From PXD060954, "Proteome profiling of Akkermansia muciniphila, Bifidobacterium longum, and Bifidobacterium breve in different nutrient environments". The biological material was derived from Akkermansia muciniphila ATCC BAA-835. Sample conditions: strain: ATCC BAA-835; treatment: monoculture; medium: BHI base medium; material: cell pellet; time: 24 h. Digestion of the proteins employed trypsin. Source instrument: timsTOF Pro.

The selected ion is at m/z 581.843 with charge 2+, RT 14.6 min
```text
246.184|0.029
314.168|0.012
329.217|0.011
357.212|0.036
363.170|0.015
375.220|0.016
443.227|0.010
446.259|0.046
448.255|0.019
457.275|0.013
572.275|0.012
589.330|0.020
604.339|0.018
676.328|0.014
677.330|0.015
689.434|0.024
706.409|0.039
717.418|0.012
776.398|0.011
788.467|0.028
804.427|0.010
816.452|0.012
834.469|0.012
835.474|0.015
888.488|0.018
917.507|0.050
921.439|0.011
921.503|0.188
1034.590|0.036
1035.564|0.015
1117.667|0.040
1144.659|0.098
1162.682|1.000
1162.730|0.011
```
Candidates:
1. KISQFIAEVK (prob. 99%)
Formula: C54H91N13O15; Calculated mass: 1161.6758 Da; Share of listed intensity explained: 83%; Cleavages seen: 8 of 9; Order taken from the database: V9-K10
Assigned peaks: 246.184: y2; 375.220: y3; 446.259: y4; 706.409: y6; 834.469: y7; 921.503: y8; 1034.590: y9; 329.217: b3; 457.275: b4; 604.339: b5; 717.418: b6; 788.467: b7; 917.507: b8; 357.212: y3-H2O; 816.452: y7-H2O; 689.434: a6; 1162.682: parent; 314.168: int(IAE)